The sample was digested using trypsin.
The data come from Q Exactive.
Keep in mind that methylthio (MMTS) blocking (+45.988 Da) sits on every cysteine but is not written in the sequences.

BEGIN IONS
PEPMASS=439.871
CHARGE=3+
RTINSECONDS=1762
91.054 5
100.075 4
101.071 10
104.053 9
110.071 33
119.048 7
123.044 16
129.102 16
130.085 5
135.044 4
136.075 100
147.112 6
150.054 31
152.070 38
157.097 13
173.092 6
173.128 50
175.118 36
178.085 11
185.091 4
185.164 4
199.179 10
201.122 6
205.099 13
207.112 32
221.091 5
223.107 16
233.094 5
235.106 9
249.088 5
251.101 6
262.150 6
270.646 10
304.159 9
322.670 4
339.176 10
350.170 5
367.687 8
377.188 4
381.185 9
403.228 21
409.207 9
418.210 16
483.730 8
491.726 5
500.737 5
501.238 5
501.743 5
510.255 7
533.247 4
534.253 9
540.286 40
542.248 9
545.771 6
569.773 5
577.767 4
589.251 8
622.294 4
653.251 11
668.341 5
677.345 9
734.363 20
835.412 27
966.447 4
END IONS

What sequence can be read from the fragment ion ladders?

The precursor appears at m/z 439.871 with charge 3+; its neutral mass is 1316.591 Da.

We read the y series from the C-terminus, starting from water plus a proton (19.018):
y1 175.118: +156.100 = R
y2 304.159: +129.041 = E
y3 403.228: +99.069 = V
y4 540.286: +137.058 = H
y5 677.345: +137.059 = H
y6 734.363: +57.018 = G
y7 835.412: +101.049 = T
From the last y ion to the intact peptide (MH+): 482.19 = residues not identified by this step

Together the steps give [482.19]TGHHVER, with each open stretch written as its mass.

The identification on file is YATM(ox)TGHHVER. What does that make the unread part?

The gap of 482.19 is YATM(ox), calculated 482.184.
The whole peptide comes to 1316.593 Da, against 1316.591 measured.

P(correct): 99%
Peak assignments: 136.075 = Y immonium, 540.286 = y4, 175.118 = y1, 110.071 = H immonium, 207.112 = a2, 835.412 = y7, 403.228 = y3, 734.363 = y6, 418.210 = y7²⁺, 270.646 = y4²⁺, 339.176 = y5²⁺, 542.248 = y9²⁺, 304.159 = y2, 409.207 = y7-H2O²⁺, 677.345 = y5, 104.053 = M immonium, 235.106 = b2, 367.687 = y6²⁺, 510.255 = y9-CH4SO²⁺, 173.092 = internal AT, 545.771 = y10-CH4SO²⁺, 491.726 = y8²⁺, 249.088 = internal TM(ox), 577.767 = y10²⁺, 533.247 = y9-H2O²⁺